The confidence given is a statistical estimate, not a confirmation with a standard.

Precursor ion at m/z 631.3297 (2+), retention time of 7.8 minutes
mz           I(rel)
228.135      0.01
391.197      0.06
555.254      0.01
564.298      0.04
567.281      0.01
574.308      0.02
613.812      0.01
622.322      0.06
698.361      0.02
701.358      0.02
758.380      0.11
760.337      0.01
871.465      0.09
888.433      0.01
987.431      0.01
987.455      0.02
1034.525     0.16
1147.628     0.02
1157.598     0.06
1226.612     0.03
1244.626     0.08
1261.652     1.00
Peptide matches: {"NLYLGHSSDKK": "near certain, 99%"}
Elemental formula: C55H88N16O18
Matched intensity: 86%
Bond coverage: 7 of 10
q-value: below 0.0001
Source protein: Haptoglobin (HP, Q2TBU0)
Protein positions: 198-208
Precursor neutral mass: 1260.645 Da
Stretches of unproven order: S7-D9
Matched peaks:
228.135: b2
391.197: b3
564.298: y5
574.308: y10 2+
622.322: precursor-H2O 2+
698.361: b6
701.358: y6
758.380: y7
871.465: y8
987.455: b9
1034.525: y9
1261.652: precursor

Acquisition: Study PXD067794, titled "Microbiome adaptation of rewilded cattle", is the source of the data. The sample analysed here came from Bos taurus. Sample conditions: material: feces; setting: rewilded free-ranging herd, forest and coastal foraging; extract: microbial cell protein, in-gel tryptic digest. Peptides were generated by digestion with trypsin. MS instrument: timsTOF Pro.